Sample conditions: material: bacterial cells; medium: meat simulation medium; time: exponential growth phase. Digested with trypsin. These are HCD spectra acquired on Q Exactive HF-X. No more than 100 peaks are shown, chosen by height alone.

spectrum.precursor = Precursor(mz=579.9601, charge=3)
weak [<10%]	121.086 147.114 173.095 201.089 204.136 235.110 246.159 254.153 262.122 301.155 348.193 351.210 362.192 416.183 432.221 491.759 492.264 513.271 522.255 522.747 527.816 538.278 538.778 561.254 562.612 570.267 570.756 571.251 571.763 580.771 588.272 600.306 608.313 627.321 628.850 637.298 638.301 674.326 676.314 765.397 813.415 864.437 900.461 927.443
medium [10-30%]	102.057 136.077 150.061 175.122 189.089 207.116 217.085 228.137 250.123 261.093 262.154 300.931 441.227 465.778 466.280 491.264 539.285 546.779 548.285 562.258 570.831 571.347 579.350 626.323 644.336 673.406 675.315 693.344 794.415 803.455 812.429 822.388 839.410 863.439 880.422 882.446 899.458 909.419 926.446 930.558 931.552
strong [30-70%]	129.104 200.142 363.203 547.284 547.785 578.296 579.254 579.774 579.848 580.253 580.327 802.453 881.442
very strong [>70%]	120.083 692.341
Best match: EAVKESPASFNSQTSR, confident
Modifications: none | Mass error: +14.7 ppm | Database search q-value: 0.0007 | Species: Carnobacterium maltaromaticum | Precursor neutral mass: 1736.858 Da
Fragment ions: 120.083 immonium F | 692.341 y6 | 578.296 y5 | 881.442 b9-18 | 363.203 y3 | 626.323 b6-18 | 175.122 y1 | 491.264 y4 | 675.315 y6-17 | 207.116 int(SF-28) | 693.344 y6 M+1 | 839.410 y7 | 899.458 b9 | 926.446 y8 | 644.336 b6 | 189.089 int(TS) | 909.419 y8-17 | 102.057 a1 | 812.429 b8 | 217.085 int(ES) | 441.227 b9-18^2 | 822.388 y7-17 | 882.446 b9-18 M+1 | 262.154 y2 | 794.415 b8-18 | 539.285 b5-18 | 201.089 b2 | 262.122 int(FN) | 927.443 y8 M+1 | 173.095 a2 | 676.314 y6-17 M+1 | 627.321 b6-18 M+1 | 492.264 y4 M+1 | 674.326 y6-18 | 235.110 int(SF) | 121.086 immonium F M+1 | 900.461 b9 M+1 | 362.192 b7-18^2